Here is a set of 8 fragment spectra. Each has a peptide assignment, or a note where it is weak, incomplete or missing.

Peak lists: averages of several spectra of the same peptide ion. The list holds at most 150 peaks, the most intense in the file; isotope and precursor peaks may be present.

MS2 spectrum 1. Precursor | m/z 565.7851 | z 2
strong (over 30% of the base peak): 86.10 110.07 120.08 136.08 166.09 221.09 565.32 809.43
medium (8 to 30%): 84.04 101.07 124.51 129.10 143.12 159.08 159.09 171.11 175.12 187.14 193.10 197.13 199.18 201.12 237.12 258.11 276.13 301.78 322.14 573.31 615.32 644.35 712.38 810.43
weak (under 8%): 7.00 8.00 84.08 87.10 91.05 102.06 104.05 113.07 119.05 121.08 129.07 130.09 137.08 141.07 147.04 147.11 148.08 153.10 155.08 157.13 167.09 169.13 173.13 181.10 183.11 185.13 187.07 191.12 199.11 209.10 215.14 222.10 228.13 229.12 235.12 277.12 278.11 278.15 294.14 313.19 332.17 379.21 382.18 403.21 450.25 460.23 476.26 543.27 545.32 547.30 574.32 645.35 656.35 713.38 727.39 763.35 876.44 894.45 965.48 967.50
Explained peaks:
- y1, 166.09
- y2, 237.12
- y6, 615.32
- y7, 712.38
- y8, 809.43
- y10, 967.50
- b2, 221.09
- b3, 322.14
- b9, 894.45
- b10, 965.48
- y1-H2O, 148.08
- b8-H2O, 763.35
- b8-H2O²⁺, 382.18
- b9-H2O, 876.44
- a2, 193.10
- a3, 294.14
- internal AG-CO, 101.07
- internal AG, 129.07
- internal GT-H2O, 141.07
- internal GL-CO, 143.12
- internal LA-CO, 157.13
- internal GT, 159.08
- internal GL, 171.11
- internal TP-H2O, 181.10
- internal LA, 185.13
- internal TP, 199.11
- internal HA, 209.10
- internal PH, 235.12
- internal AGLA, 313.19
- internal PPH, 332.17
- internal HAGL, 379.21
- internal PPHA, 403.21
- internal PPHAG, 460.23
- internal PHAGL, 476.26
- internal PHAGLA, 547.30
- internal PPHAGL, 573.31
- imm. L/I, 86.10
- imm. H, 110.07
- imm. F, 120.08
- imm. Y, 136.08
- imm. L/I 13C, 87.10
- imm. F 13C, 121.08
- imm. Y 13C, 137.08
- y1 13C, 167.09
- b2 13C, 222.10
- internal PPHAGL 13C, 574.32
- y7 13C, 713.38
- y8 13C, 810.43
Potential peptides:
1. YGTPPHAGLAF	0.99
Explained intensity: 68%
Protein match: Aspartate--tRNA ligase (aspS, P21889)
Residues: 523-533

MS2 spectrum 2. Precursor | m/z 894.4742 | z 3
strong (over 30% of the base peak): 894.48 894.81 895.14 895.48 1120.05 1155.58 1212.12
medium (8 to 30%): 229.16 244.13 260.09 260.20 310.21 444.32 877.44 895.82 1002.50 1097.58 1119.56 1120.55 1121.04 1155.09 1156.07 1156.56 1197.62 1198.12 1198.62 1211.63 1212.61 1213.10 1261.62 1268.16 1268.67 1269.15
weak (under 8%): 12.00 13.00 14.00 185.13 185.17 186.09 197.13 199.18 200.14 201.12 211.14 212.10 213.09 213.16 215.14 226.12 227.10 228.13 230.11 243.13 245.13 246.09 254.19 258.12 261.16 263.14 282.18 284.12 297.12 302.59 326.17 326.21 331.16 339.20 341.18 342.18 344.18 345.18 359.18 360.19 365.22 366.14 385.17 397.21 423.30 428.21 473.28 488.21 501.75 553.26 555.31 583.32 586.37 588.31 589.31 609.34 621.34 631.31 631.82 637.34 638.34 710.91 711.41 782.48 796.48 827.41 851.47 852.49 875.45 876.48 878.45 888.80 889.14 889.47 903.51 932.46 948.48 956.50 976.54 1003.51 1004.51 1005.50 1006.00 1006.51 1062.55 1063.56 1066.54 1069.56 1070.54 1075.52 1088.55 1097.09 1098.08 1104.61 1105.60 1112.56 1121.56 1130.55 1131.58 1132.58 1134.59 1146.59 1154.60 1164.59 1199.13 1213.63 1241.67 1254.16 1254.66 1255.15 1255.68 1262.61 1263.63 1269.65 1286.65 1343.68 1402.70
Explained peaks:
- y2, 260.20
- y4, 444.32
- y12²⁺, 710.91
- b8, 877.44
- b11, 1146.59
- b12, 1261.62
- b12²⁺, 631.31
- b20²⁺, 1119.56
- b21²⁺, 1155.09
- b22²⁺, 1211.63
- b23²⁺, 1268.16
- p-NH3³⁺, 888.80
- p³⁺, 894.48
- b12²⁺ 13C, 631.82
- y12²⁺ 13C, 711.41
- b8 13C, 878.45
- p-NH3³⁺ 13C, 889.14
- p-NH3³⁺ 13C2, 889.47
- p³⁺ 13C, 894.81
- p³⁺ 13C2, 895.14
- p³⁺ 13C3, 895.48
- b20²⁺ 13C, 1120.05
- b20²⁺ 13C2, 1120.55
- b20²⁺ 13C3, 1121.04
- b21²⁺ 13C, 1155.58
- b21²⁺ 13C2, 1156.07
- b21²⁺ 13C3, 1156.56
- b22²⁺ 13C, 1212.12
- b22²⁺ 13C2, 1212.61
- b22²⁺ 13C3, 1213.10
- b12 13C, 1262.61
- b12 13C2, 1263.63
- b23²⁺ 13C, 1268.67
- b23²⁺ 13C2, 1269.15
- b23²⁺ 13C3, 1269.65
Potential peptides:
1. YGASVRQDVLGDLMSRNFIDAIIK	0.90
Explained intensity: 61%
Protein match: Trigger factor (tig, P0A850)
Residues: 58-81

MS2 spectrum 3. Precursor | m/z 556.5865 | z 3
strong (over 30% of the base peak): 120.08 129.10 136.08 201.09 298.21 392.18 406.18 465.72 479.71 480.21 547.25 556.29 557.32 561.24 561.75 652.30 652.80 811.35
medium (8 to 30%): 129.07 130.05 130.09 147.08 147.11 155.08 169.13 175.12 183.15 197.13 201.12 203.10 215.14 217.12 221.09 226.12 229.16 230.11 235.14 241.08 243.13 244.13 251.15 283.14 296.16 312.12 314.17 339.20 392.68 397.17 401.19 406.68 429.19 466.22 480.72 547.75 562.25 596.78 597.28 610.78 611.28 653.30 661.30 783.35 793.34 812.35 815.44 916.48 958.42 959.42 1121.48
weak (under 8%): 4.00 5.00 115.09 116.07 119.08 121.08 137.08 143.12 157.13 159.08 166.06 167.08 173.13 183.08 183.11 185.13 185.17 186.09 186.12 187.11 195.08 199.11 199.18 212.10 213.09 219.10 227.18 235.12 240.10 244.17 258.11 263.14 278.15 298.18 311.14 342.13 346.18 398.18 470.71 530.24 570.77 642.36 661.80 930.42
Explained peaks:
- y2, 219.10
- b2, 221.09
- b4, 429.19
- b8, 811.35
- b8²⁺, 406.18
- b9, 958.42
- b9²⁺, 479.71
- b10, 1121.48
- b10²⁺, 561.24
- b11²⁺, 610.78
- b12²⁺, 661.30
- y2-H2O, 201.09
- b8-H2O, 793.34
- b8-H2O²⁺, 397.17
- b9-H2O²⁺, 470.71
- b12-H2O²⁺, 652.30
- a4, 401.19
- a8, 783.35
- a9, 930.42
- internal GA, 129.07
- internal GT, 159.08
- internal VT-CO, 173.13
- internal VT-H2O, 183.11
- internal VT, 201.12
- internal TQ-H2O, 212.10
- internal TQ, 230.11
- internal YV-CO, 235.14
- internal QE-H2O, 240.10
- internal QE, 258.11
- internal YV, 263.14
- internal FY-CO, 283.14
- internal FY, 311.14
- imm. F, 120.08
- imm. Y, 136.08
- imm. F 13C, 121.08
- imm. Y 13C, 137.08
- b8²⁺ 13C, 406.68
- b9²⁺ 13C, 480.21
- b9²⁺ 13C2, 480.72
- b10²⁺ 13C, 561.75
- b10²⁺ 13C2, 562.25
- b11²⁺ 13C, 611.28
- b12-H2O²⁺ 13C, 652.80
- b12-H2O²⁺ 13C2, 653.30
- b12²⁺ 13C, 661.80
- b8 13C, 812.35
- b9 13C, 959.42
Potential peptides:
1. YGAHGTSHFYVTQEA	0.99
Explained intensity: 51%
Protein match: Acetate kinase (ackA, P0A6A3)
Residues: 179-193

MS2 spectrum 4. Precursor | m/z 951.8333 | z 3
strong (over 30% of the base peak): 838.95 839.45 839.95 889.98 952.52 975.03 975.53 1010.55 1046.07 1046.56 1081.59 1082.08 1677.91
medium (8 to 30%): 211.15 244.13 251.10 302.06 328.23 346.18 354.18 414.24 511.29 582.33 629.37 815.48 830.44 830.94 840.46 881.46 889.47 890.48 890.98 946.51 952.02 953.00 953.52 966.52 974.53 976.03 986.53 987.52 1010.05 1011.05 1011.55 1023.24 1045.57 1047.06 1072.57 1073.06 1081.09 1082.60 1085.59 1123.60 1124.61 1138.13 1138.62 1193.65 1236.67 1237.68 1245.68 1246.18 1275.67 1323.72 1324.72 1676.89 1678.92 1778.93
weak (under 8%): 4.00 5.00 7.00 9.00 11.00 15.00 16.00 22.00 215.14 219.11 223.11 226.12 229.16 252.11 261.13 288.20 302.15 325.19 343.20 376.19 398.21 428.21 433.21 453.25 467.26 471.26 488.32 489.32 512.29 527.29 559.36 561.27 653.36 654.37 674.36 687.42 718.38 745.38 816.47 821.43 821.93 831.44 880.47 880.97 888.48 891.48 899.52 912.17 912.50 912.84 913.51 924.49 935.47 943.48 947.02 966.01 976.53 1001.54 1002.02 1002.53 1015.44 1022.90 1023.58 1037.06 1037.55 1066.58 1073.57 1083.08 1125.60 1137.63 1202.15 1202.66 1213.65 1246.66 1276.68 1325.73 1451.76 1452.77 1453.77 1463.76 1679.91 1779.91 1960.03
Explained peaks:
- y2, 288.20
- y4, 488.32
- y5, 559.36
- y6, 687.42
- y7, 815.48
- y9, 1066.58
- y10, 1123.60
- y11, 1236.67
- y12, 1323.72
- y13, 1452.77
- y15, 1677.91
- y15²⁺, 839.45
- y16, 1778.93
- y16²⁺, 889.98
- y17²⁺, 946.51
- y18²⁺, 975.03
- y19²⁺, 1010.55
- y20²⁺, 1046.07
- y21²⁺, 1081.59
- y22²⁺, 1138.13
- y23²⁺, 1202.15
- y24²⁺, 1245.68
- b2, 251.10
- y12-H2O²⁺, 653.36
- y13-NH3²⁺, 718.38
- y15-H2O²⁺, 830.44
- y16-H2O²⁺, 880.97
- y16-NH3²⁺, 881.46
- y18-H2O²⁺, 966.01
- y19-H2O²⁺, 1001.54
- y19-NH3²⁺, 1002.02
- y20-H2O²⁺, 1037.06
- y20-NH3²⁺, 1037.55
- y21-H2O²⁺, 1072.57
- y21-NH3²⁺, 1073.06
- y23-NH3²⁺, 1193.65
- b3-H2O, 346.18
- b4-H2O, 433.21
- b5-H2O, 561.27
- b6-H2O, 674.36
- b7-H2O, 745.38
- a2, 223.11
- internal LT, 215.14
- internal PQ, 226.12
- internal NH, 252.11
- internal AGLT, 343.20
- y4 13C, 489.32
- y7 13C, 816.47
- y15-H2O²⁺ 13C, 830.94
- y15-H2O²⁺ 13C2, 831.44
- y15²⁺ 13C, 839.95
- y15²⁺ 13C2, 840.46
- y16²⁺ 13C, 890.48
- y16²⁺ 13C2, 890.98
- y16²⁺ 13C3, 891.48
- y17²⁺ 13C, 947.02
- y18-H2O²⁺ 13C, 966.52
- y18²⁺ 13C, 975.53
- y18²⁺ 13C2, 976.03
- y18²⁺ 13C3, 976.53
- y19-NH3²⁺ 13C, 1002.53
- y19²⁺ 13C, 1011.05
- y19²⁺ 13C2, 1011.55
- y20²⁺ 13C, 1046.56
- y20²⁺ 13C2, 1047.06
- y21-NH3²⁺ 13C, 1073.57
- y21²⁺ 13C, 1082.08
- y21²⁺ 13C2, 1082.60
- y21²⁺ 13C3, 1083.08
- y10 13C, 1124.61
- y10 13C2, 1125.60
- y22²⁺ 13C, 1138.62
- y23²⁺ 13C, 1202.66
- y11 13C, 1237.68
- y24²⁺ 13C, 1246.18
- y12 13C, 1324.72
- y12 13C2, 1325.73
- y13 13C, 1453.77
- y15 13C, 1678.92
- y15 13C2, 1679.91
- y16 13C, 1779.91
Potential peptides:
1. YSISQLAAAGLTPQQ[Deamidated]SLGNHQQASLLR	0.65
2. YSISQLAAAGLTPQ[Deamidated]QSLGNHQQASLLR	0.25

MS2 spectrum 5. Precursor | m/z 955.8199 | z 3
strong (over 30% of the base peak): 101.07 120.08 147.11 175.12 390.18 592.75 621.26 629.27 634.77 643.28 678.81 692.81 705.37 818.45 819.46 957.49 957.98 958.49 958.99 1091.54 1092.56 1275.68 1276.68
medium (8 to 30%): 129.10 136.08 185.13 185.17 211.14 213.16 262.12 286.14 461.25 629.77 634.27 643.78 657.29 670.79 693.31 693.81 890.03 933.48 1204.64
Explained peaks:
- y1, 175.12
- y4, 461.25
- y6, 705.37
- y7, 818.45
- y8, 933.48
- y10, 1091.54
- y11, 1204.64
- b2, 262.12
- b3, 390.18
- imm. Q, 101.07
- imm. F, 120.08
- y7 13C, 819.46
- y10 13C, 1092.56
Potential peptides:
1. FNQLATEIDNTVVLCISADLPFAQSR	0.90
Explained intensity: 39%
Protein match: Thiol peroxidase (tpx, P0A862)
Residues: 68-93

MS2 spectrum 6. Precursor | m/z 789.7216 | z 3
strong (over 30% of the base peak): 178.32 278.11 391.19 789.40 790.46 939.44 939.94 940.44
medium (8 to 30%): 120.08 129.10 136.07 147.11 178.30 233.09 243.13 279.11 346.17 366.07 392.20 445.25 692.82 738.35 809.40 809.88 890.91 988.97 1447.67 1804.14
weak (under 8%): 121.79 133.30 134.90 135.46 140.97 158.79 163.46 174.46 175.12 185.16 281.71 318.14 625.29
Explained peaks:
- y1, 147.11
- y6, 738.35
- y13, 1447.67
- y15²⁺, 809.40
- y16²⁺, 890.91
- y17²⁺, 939.44
- y18²⁺, 988.97
- b2, 278.11
- b3, 391.19
- y1-H2O, 129.10
- b13-NH3²⁺, 692.82
- internal LE, 243.13
- internal PYG, 318.14
- imm. Y, 136.07
- b2 13C, 279.11
- b3 13C, 392.20
- y17²⁺ 13C, 939.94
- y17²⁺ 13C2, 940.44
Potential peptides:
1. YNIVPYGIDATGHIDYADLEK	0.90
Explained intensity: 52%
Protein match: Serine hydroxymethyltransferase (glyA, P0A825)
Residues: 140-160

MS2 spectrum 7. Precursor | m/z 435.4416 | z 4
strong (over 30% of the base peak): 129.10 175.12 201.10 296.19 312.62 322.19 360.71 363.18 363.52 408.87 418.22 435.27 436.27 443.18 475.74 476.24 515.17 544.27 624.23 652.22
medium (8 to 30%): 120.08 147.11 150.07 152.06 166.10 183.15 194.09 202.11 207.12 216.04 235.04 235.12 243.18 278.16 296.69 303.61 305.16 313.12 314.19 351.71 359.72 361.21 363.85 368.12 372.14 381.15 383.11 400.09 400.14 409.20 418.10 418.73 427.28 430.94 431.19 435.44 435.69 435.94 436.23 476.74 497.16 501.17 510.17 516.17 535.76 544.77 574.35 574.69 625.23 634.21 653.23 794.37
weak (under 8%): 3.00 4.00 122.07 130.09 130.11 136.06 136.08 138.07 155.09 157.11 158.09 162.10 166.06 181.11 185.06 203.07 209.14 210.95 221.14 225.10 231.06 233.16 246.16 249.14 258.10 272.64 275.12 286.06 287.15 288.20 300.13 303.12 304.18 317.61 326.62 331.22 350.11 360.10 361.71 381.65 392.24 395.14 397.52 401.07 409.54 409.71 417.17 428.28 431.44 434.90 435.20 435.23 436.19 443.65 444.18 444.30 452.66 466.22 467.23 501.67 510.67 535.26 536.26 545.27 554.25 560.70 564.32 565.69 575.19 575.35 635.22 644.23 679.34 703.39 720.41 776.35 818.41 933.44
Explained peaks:
- y1, 175.12
- y2, 331.22
- y3, 444.30
- y4²⁺, 296.19
- y5, 720.41
- y5²⁺, 360.71
- y6²⁺, 418.22
- y7²⁺, 475.74
- y8²⁺, 544.27
- y8³⁺, 363.18
- y9³⁺, 408.87
- b2, 400.14
- b3, 515.17
- b4, 652.22
- b4²⁺, 326.62
- b5²⁺, 395.14
- b6²⁺, 452.66
- b7²⁺, 510.17
- b8²⁺, 574.69
- y1-H2O, 157.11
- y1-NH3, 158.09
- y2-NH3, 314.19
- y3-NH3, 427.28
- y4-NH3, 574.35
- y5-NH3, 703.39
- y5-H2O²⁺, 351.71
- y6-NH3, 818.41
- y6-NH3²⁺, 409.71
- y7-NH3, 933.44
- y7-NH3²⁺, 467.23
- y8-H2O²⁺, 535.26
- y8-NH3²⁺, 535.76
- b2-NH3, 383.11
- b4-H2O, 634.21
- b4-H2O²⁺, 317.61
- b6-H2O²⁺, 443.65
- b7-H2O²⁺, 501.17
- b8-H2O²⁺, 565.69
- a1, 216.04
- a2, 372.14
- a4, 624.23
- p-H2O⁴⁺, 430.94
- p-NH3⁴⁺, 431.19
- p⁴⁺, 435.44
- internal DD-CO, 203.07
- internal DD, 231.06
- internal HH, 275.12
- internal DDE, 360.10
- internal HDD, 368.12
- internal RDH, 409.20
- internal HDDE, 497.16
- imm. F, 120.08
- imm. Y, 136.08
- y4²⁺ 13C, 296.69
- y5²⁺ 13C, 361.21
- y5²⁺ 13C2, 361.71
- y8³⁺ 13C, 363.52
- y8³⁺ 13C2, 363.85
- y6²⁺ 13C, 418.73
- y3-NH3 13C, 428.28
- p-NH3⁴⁺ 13C, 431.44
- p⁴⁺ 13C, 435.69
- p⁴⁺ 13C2, 435.94
- p⁴⁺ 13C3, 436.19
- y7²⁺ 13C, 476.24
- y7²⁺ 13C2, 476.74
- b7-H2O²⁺ 13C, 501.67
- b7²⁺ 13C, 510.67
- b3 13C, 516.17
- y8-NH3²⁺ 13C, 536.26
- y8²⁺ 13C, 544.77
- y8²⁺ 13C2, 545.27
- b8²⁺ 13C, 575.19
- y4-NH3 13C, 575.35
- a4 13C, 625.23
- b4-H2O 13C, 635.22
- b4 13C, 653.23
Potential peptides:
1. Y[Phospho]RDHHDDEFIRR	0.99
Explained intensity: 60%
Protein match: Universal stress protein B (uspB, P0A8S5)
Residues: 71-82

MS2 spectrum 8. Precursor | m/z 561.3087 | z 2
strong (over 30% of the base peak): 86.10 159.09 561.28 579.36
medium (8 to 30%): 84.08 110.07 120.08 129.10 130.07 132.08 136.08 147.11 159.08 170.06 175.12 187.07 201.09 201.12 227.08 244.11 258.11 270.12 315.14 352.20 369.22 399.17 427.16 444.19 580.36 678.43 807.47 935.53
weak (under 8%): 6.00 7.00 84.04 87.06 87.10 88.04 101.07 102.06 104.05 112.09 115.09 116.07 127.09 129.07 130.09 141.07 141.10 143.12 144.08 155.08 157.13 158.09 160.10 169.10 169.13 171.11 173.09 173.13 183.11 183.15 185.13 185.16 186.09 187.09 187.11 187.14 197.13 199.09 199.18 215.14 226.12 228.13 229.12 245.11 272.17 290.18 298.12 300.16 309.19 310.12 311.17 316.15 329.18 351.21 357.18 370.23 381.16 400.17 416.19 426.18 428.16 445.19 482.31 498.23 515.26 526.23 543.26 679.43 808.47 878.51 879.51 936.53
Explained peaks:
- y1, 175.12
- y2, 272.17
- y3, 369.22
- y4, 482.31
- y5, 579.36
- y5²⁺, 290.18
- y6, 678.43
- y7, 807.47
- y8, 878.51
- y9, 935.53
- b2, 244.11
- b3, 315.14
- b4, 444.19
- b5, 543.26
- y1-NH3, 158.09
- y3-H2O, 351.21
- y3-NH3, 352.20
- b4-H2O, 426.18
- a4, 416.19
- a5, 515.26
- internal GA-CO, 101.07
- internal GA, 129.07
- internal VP-CO, 169.13
- internal AE-CO, 173.09
- internal VP, 197.13
- internal AE, 201.09
- internal EV-CO, 201.12
- internal EV, 229.12
- internal GAE, 258.11
- internal AEV, 300.16
- internal GAEV, 357.18
- imm. E-H2O, 84.04
- imm. L/I, 86.10
- imm. E, 102.06
- imm. R-NH3, 112.09
- imm. W, 159.09
- imm. L/I 13C, 87.10
- imm. W 13C, 160.10
- b2 13C, 245.11
- b3 13C, 316.15
- y3 13C, 370.23
- b4 13C, 445.19
- y5 13C, 580.36
- y6 13C, 679.43
- y7 13C, 808.47
- y8 13C, 879.51
- y9 13C, 936.53
Potential peptides:
1. WGAEVPLPPR	0.99
Explained intensity: 56%
Protein match: Inner membrane protein YagU (yagU, P0AAA1)
Residues: 33-42

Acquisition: Taxonomy: Escherichia coli. Fragmentation technique: HCD.